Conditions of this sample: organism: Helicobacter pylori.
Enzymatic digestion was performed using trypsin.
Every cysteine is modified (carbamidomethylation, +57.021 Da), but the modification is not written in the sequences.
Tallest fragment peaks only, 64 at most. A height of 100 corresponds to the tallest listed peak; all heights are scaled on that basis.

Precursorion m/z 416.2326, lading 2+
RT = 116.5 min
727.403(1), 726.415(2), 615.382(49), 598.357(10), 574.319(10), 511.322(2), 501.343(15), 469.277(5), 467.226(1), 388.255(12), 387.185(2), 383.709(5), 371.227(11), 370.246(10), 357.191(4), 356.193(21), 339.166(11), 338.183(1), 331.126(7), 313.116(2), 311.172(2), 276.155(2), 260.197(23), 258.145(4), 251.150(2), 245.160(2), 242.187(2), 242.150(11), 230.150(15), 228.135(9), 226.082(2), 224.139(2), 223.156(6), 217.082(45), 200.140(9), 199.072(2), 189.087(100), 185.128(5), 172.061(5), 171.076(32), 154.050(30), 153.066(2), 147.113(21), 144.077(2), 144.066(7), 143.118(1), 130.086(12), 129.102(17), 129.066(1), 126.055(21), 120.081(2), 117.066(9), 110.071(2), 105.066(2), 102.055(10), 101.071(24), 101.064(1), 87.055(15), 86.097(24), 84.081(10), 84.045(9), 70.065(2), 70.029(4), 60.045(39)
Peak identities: 147.113 [y1] | 260.197 [y2] | 388.255 [y3] | 501.343 [y4] | 615.382 [y5] | 217.082 [b2] | 331.126 [b3] | 129.102 [y1-H2O] | 130.086 [y1-NH3] | 242.187 [y2-H2O] | 370.246 [y3-H2O] | 371.227 [y3-NH3] | 598.357 [y5-NH3] | 726.415 [y6-H2O] | 727.403 [y6-NH3] | 199.072 [b2-H2O] | 313.116 [b3-H2O] | 60.045 [a1] | 189.087 [a2] | 200.140 [int(NL-CO)] | 228.135 [int(NL)] | 242.150 [int(LQ)] | 356.193 [int(NLQ)] | 469.277 [int(NLQL)] | 84.045 [E-H2O immonium] | 84.081 [K-NH3 immonium] | 86.097 [L/I immonium] | 87.055 [N immonium] | 101.071 [Q immonium] | 102.055 [E immonium]
Best match: SENLQLK - 99%
Error: +1.0 ppm; Intensity explained: 72%; Cleavages seen: 5 of 6; Precursor neutral mass: 830.451 Da